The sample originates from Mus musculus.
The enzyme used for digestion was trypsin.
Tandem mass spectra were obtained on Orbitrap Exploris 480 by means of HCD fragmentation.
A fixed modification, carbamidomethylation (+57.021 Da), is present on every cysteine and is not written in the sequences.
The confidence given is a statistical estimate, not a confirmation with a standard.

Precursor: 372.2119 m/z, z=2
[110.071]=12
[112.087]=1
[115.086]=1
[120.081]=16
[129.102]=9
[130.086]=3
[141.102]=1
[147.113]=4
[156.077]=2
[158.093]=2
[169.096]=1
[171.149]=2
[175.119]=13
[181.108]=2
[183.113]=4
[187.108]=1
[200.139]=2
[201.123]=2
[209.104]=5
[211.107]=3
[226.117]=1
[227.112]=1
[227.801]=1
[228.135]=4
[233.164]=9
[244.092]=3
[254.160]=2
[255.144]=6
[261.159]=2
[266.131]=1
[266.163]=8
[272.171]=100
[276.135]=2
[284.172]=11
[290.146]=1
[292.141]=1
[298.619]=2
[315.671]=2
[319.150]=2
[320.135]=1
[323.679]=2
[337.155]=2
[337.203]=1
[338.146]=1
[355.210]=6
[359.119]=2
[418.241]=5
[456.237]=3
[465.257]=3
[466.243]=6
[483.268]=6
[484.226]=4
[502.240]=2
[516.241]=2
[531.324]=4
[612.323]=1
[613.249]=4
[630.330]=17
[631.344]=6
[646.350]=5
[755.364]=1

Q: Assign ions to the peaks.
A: 147.113 -> y1; 284.172 -> y2; 355.210 -> y3; 483.268 -> y5; 630.330 -> y6; 315.671 -> y6(2+); 261.159 -> b2; 129.102 -> y1-18; 130.086 -> y1-17; 266.163 -> y2-18; 466.243 -> y5-17; 233.164 -> a2; 276.135 -> internal-FGA; 110.071 -> imm(H); 120.081 -> imm(F)

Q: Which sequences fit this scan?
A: LFGAAHK (high, 98%)